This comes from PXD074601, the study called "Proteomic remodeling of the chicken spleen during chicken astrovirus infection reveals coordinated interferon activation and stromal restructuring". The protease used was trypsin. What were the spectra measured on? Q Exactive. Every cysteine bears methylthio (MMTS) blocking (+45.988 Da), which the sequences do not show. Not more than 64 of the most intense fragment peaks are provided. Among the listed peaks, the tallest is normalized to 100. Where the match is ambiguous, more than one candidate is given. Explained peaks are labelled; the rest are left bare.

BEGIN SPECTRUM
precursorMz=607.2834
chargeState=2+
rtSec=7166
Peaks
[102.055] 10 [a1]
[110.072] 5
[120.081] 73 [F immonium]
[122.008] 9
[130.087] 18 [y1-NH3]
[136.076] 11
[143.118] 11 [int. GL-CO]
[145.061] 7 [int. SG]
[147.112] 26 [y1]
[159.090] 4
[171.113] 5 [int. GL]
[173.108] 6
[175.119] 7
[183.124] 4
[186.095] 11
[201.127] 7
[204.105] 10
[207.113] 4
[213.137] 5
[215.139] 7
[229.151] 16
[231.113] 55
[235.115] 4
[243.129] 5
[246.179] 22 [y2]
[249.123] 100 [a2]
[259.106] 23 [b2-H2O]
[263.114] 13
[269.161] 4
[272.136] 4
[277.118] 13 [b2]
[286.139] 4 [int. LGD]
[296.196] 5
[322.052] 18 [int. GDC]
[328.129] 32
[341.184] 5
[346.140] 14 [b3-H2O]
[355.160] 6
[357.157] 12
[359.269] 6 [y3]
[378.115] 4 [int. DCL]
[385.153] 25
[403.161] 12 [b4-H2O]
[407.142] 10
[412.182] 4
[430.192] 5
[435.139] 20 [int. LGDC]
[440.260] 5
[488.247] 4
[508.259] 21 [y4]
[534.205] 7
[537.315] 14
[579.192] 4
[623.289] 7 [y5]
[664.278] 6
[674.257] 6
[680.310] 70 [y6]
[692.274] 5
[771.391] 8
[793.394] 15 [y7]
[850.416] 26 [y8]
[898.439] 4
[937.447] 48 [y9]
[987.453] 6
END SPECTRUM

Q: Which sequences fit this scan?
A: EFSGLGDCLVK
How sure: near certain, 99%

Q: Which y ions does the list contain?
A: y1, y2, y3, y4, y5, y6, y7, y8 and y9.